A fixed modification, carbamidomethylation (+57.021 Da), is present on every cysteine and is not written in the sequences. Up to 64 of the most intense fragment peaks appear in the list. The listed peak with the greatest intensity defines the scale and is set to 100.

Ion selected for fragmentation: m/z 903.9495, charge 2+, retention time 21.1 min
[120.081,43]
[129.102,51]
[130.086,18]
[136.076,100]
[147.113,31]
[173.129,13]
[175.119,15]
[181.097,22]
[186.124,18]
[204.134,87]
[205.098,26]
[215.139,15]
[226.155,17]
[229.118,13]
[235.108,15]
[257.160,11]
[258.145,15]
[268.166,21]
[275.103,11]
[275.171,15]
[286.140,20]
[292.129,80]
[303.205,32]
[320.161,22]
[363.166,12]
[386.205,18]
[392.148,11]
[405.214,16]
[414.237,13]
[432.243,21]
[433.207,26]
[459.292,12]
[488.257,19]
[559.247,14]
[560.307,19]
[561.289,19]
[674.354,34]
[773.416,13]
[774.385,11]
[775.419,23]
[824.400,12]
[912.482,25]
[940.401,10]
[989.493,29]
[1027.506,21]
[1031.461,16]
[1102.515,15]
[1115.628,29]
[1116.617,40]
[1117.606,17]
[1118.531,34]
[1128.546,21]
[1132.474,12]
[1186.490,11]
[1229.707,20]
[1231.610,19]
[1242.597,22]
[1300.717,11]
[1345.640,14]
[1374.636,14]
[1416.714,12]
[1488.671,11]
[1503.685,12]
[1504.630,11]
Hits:
1. VGYAANLESEVNGVEQK: very high, 99%
Error: +2.7 ppm
Share of listed intensity explained: 41%
Bonds covered: 11 of 16
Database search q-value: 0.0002
Protein: Porin, putative (VC_0972, Q9KTD0)
Protein positions: 287-303
Species: Vibrio cholerae
Precursor neutral mass: 1805.884 Da
Residues the ladder does not order: V1-Y3, S9-E10, G13-E15
Peak assignments:
m/z 147.113: y1
m/z 275.171: y2
m/z 560.307: y5
m/z 674.354: y6
m/z 773.416: y7
m/z 989.493: y9
m/z 1118.531: y10
m/z 1231.610: y11
m/z 1345.640: y12
m/z 1416.714: y13
m/z 320.161: b3
m/z 130.086: y1-NH3
m/z 257.160: y2-H2O
m/z 258.145: y2-NH3
m/z 386.205: y3-H2O
m/z 559.247: b6-NH3
m/z 129.102: a2
m/z 286.140: internal GVE
m/z 292.129: internal GYA
m/z 363.166: internal GYAA
m/z 136.076: Y immonium

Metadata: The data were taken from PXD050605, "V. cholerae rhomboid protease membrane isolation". Source species: Vibrio cholerae O1 biovar El Tor str. N16961. Membrane fractions of Vibrio cholerae wild type, a glpG deletion mutant and an rssP insertion mutant were compared by label-free proteomics. The aim was to find proteins that need the rhomboid proteases GlpG or RssP for membrane localization. Sample conditions: strain: N16961; material: membrane fraction; fraction: gel band 10. Enzymatic digestion was performed using trypsin. Spectrometer: Orbitrap Fusion Lumos.